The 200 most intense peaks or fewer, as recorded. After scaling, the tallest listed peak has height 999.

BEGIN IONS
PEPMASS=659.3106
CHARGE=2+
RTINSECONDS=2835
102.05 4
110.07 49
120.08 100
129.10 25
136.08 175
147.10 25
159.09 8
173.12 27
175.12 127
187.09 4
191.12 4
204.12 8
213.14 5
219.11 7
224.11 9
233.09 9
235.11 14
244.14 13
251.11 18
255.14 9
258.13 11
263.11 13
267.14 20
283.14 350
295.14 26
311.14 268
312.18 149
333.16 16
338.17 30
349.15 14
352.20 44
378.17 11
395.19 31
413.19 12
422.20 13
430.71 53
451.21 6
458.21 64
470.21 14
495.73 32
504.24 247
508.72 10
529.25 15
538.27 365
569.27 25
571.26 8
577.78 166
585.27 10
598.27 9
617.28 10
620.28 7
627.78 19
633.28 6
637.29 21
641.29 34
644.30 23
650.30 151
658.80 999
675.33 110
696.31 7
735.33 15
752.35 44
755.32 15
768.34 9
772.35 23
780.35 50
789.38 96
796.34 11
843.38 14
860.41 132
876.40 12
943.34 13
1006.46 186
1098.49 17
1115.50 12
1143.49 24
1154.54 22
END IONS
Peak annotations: y1 175.12 | y2 312.18 | y4 538.27 | y5 675.33 | y5(2+) 338.17 | y6 789.38 | y6(2+) 395.19 | y7 860.41 | y7(2+) 430.71 | y8(2+) 504.24 | y9 1154.54 | y9(2+) 577.78 | b2 311.14 | b3 458.21 | b4 529.25 | b6 780.35 | b9 1143.49 | y6-NH3 772.35 | y7-NH3 843.38 | y7-NH3(2+) 422.20 | y8-NH3(2+) 495.73 | y9-NH3(2+) 569.27 | a2 283.14 | a6 752.35 | a9 1115.50 | precursor-H2O(2+) 650.30 | FA-CO internal 191.12 | FA internal 219.11 | FANH internal 470.21 | imm(H) 110.07 | imm(F) 120.08 | imm(Y) 136.08
Putative IDs:
  YFFANHPEHR - almost certain, 99%
PTMs: none
Formula: C62H80N18O15
Backbone bonds with an ion: 8 of 9
Source protein: GLOBIN domain-containing protein (HPBE_LOCUS21819, A0A183GH14)
Measured neutral mass: 1316.607 Da
Order not fixed by the main ion series: P7-E8

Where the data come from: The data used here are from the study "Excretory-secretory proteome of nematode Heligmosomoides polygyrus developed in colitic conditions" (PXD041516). Taxon: Heligmosomoides polygyrus bakeri. Experimental condition: material: excretory-secretory products; time: L4 stage (6 days post infection). Proteins were cut into peptides with trypsin. The experiment used LTQ Orbitrap Elite as its mass spectrometer.